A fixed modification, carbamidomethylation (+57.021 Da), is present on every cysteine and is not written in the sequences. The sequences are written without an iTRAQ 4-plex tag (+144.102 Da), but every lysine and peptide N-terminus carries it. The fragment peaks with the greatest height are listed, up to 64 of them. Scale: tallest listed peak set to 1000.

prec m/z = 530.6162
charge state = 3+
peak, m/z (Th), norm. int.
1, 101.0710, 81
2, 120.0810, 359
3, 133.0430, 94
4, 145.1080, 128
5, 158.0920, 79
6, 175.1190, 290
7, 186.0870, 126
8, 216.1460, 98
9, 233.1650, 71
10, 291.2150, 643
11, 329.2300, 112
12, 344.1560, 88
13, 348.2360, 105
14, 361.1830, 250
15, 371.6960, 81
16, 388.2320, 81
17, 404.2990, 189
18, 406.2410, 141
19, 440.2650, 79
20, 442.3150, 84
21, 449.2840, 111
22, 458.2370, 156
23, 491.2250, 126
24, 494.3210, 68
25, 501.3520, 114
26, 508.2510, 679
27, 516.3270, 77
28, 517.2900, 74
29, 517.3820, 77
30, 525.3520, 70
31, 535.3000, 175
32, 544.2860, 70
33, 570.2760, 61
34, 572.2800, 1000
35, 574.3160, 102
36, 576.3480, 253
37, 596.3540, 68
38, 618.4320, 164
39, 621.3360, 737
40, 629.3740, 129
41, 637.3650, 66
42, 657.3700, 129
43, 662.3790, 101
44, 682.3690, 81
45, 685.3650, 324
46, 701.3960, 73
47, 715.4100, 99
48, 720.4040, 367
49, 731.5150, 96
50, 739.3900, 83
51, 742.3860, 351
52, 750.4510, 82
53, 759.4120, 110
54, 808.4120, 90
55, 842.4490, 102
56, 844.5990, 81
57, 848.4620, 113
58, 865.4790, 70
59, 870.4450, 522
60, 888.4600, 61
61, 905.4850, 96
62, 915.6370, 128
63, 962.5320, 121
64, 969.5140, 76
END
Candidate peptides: {"PSENLGQVLFGER": "confident, 99%"}
Elemental formula: C67[13C]3H112N19[15N]O22; Intensity explained: 58%; Bond coverage: 9 of 12; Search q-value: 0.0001
Fragment annotation:
- 101.0710: Q immonium
- 120.0810: F immonium
- 145.1080: whole tag
- 158.0920: y1-NH3
- 175.1190: y1
- 186.0870: int(GQ)
- 344.1560: y3-NH3
- 361.1830: y3
- 458.2370: b3
- 491.2250: y4-NH3
- 508.2510: y4
- 544.2860: a4
- 572.2800: b4
- 621.3360: y5
- 657.3700: a5
- 685.3650: b5
- 720.4040: y6
- 742.3860: b6
- 842.4490: a7
- 848.4620: y7
- 870.4450: b7
- 888.4600: y8-NH3
- 905.4850: y8
- 969.5140: b8

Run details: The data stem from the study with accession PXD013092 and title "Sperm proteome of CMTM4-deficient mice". The sample was sourced from Mus musculus. The sample: material: sperm; itraq mix: Cmtm4 knockout and wild type. The peptides come from proteins digested with trypsin. The mass spectrometer was Q Exactive.